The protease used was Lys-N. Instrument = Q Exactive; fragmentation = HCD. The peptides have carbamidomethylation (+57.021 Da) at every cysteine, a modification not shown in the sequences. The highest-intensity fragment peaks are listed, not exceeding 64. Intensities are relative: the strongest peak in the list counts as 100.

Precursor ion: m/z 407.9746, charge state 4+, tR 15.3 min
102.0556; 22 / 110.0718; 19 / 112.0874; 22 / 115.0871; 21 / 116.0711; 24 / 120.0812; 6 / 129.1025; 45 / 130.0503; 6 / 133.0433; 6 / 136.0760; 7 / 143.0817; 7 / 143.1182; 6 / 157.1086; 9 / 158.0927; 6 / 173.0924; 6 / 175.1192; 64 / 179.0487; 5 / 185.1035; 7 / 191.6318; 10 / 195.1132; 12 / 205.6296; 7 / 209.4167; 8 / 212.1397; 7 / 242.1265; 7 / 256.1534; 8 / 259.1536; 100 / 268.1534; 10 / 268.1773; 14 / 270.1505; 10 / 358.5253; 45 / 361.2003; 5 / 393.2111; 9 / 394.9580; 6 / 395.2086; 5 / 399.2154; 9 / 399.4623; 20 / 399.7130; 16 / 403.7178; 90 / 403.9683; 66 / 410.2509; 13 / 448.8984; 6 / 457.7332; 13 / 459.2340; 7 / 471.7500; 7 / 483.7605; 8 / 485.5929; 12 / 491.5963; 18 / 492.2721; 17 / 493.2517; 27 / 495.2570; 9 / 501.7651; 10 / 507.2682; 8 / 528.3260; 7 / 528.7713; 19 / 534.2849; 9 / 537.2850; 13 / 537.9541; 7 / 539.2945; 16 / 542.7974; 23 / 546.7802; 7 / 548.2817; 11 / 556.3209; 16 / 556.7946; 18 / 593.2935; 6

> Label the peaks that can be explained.
* 175.1192 = y(1)
* 259.1536 = y(3)++
* 268.1534 = y(5)+++
* 501.7651 = y(7)++
* 537.2850 = y(8)++
* 358.5253 = y(8)+++
* 448.8984 = y(11)+++
* 556.3209 = b(5)
* 492.2721 = b(9)++
* 556.7946 = b(10)++
* 485.5929 = b(12)+++
* 157.1086 = y(1)-H2O
* 158.0927 = y(1)-NH3
* 393.2111 = y(5)-NH3++
* 457.7332 = y(6)-NH3++
* 493.2517 = y(7)-NH3++
* 528.7713 = y(8)-NH3++
* 593.2935 = y(9)-NH3++
* 268.1773 = b(2)-NH3
* 410.2509 = b(4)-NH3
* 205.6296 = b(4)-NH3++
* 539.2945 = b(5)-NH3
* 270.1505 = b(5)-NH3++
* 483.7605 = b(9)-NH3++
* 548.2817 = b(10)-NH3++
* 528.3260 = a(5)
* 403.7178 = parent-NH3++++
* 115.0871 = AA-CO internal
* 143.0817 = AA internal
* 102.0556 = immonium E
* 112.0874 = immonium R-NH3
* 403.9683 = parent-NH3++++ isotope

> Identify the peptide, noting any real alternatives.
KRAAEAAEREWRR - confident, 99%